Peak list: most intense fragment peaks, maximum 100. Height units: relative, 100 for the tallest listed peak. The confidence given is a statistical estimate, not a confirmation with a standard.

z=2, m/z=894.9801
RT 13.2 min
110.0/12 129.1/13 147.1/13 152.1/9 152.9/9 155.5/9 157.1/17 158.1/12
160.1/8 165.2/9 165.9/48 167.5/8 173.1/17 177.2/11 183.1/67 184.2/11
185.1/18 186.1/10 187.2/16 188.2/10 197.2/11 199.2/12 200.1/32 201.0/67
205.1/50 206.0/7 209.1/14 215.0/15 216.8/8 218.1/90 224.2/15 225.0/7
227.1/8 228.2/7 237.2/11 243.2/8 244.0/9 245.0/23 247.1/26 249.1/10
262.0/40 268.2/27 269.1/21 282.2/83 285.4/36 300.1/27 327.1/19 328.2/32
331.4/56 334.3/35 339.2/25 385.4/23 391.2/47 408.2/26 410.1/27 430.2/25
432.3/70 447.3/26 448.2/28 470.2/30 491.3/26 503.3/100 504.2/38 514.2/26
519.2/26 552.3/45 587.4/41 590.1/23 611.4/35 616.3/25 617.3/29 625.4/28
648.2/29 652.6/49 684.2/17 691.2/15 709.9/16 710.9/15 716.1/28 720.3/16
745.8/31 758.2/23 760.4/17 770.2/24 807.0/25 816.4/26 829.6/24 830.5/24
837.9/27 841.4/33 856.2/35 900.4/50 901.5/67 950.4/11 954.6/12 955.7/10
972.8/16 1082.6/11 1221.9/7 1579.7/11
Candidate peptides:
1) ISVM[Oxidation]GGEQAANVLATIAK | 99%
Elemental formula: C76H133N21O26S | Explained intensity: 31% | Stretches of unproven order: I1-S2, G5-A9, N11-V12
Fragment matches: 129.1 y_1-H2O+; 147.1 y_1+; 173.1 a_2+; 183.1 b_2-H2O+; 200.1 y_2-H2O+; 201.0 b_2+; 218.1 y_2+; 282.2 b_3-H2O+; 300.1 b_3+; 331.4 y_3+; 432.3 y_4+; 447.3 b_4+; 503.3 y_5+; 616.3 y_6+; 745.8 y_15++; 829.6 y_8+; 900.4 y_9+; 1082.6 y_11-NH3+

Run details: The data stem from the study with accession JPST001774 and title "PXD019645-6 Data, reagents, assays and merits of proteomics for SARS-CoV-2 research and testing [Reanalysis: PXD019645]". For digestion, trypsin was used. Instrument | Orbitrap Fusion Lumos. Fragments were measured at unit resolution, so match them within 0.5 m/z.